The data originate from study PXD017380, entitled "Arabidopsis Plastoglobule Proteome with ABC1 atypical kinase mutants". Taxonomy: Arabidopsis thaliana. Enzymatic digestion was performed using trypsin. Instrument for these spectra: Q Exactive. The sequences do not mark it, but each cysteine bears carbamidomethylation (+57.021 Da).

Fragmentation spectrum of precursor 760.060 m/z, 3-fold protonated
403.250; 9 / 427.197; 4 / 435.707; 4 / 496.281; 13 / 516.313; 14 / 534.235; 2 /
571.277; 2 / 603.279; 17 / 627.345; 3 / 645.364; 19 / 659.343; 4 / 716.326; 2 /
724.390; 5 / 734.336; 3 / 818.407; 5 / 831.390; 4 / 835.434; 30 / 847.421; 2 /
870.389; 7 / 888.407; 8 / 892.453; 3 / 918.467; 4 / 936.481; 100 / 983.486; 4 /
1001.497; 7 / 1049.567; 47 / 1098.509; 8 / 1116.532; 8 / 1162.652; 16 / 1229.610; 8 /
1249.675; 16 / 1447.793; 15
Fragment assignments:
516.31,y4
645.36,y5 +E
835.43,y6 +W(+3.99)
936.48,y7 +T
1049.57,y8 +I
1162.65,y9 +L
1249.68,y10 +S
1447.79,y12 +PT
724.39,y12++
496.28,b5
659.34,b6 +Y
831.39,b8 +GD
1116.53,b11 +PTS
1229.61,b12 +L
627.35,y5-H2O
818.41,y6-NH3
918.47,y7-H2O
1098.51,b11-H2O
603.28,int PAVYGD
Ranking:
1. LDPAVYGDPTSLITW(+3.99)EIVER (prob. 90%)
Modified residues: oxidation to kynurenine on W15; Measured neutral mass: 2277.158 Da; Residues the ladder does not order: L1-V5, G7-D8, P9-T10, I17-R20